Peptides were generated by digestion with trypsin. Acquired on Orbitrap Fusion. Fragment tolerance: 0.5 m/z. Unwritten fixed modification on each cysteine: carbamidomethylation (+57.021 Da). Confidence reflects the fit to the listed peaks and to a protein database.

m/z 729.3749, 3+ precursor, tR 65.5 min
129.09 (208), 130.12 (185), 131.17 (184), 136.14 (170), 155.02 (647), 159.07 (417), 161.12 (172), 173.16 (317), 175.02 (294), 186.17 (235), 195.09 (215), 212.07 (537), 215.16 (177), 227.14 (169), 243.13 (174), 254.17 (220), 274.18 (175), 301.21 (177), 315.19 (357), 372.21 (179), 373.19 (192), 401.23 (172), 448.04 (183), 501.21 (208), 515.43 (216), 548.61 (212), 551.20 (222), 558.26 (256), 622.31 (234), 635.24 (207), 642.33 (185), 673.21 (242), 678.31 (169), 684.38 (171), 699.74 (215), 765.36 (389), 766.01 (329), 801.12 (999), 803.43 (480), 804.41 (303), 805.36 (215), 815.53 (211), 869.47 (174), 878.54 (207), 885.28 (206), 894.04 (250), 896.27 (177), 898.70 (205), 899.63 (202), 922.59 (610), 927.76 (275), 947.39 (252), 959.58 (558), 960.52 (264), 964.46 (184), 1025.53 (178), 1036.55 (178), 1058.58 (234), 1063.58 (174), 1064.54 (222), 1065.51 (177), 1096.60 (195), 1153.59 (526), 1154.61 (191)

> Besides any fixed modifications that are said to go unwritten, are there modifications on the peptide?
The answer is no.

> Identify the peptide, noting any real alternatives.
{"ATGLGWAGGYVGHGVTATNLAGR": 0.99}

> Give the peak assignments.
Imm-Y 136.14, b2-H2O 155.02, Imm-W 159.07, b2 173.16, y1 175.02, b3-H2O 212.07, y2-NH3 215.16, a5 372.21, a6 558.26, y7-H2O 684.38, y16^2 765.36, y17^2 801.12, y8 803.43, y8+i 804.41, y18^2 894.04, y19^2 922.59, y10 959.58, y10+i 960.52, y11 1096.60, y12 1153.59, y12+i 1154.61

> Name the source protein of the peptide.
Glycine/D-amino acid oxidase (MSMEG_6471, A0R696), residues 385 to 407 (shared; other genes: 1).

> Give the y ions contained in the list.
y1, y8, y10, y11, y12, y16, y17, y18 and y19.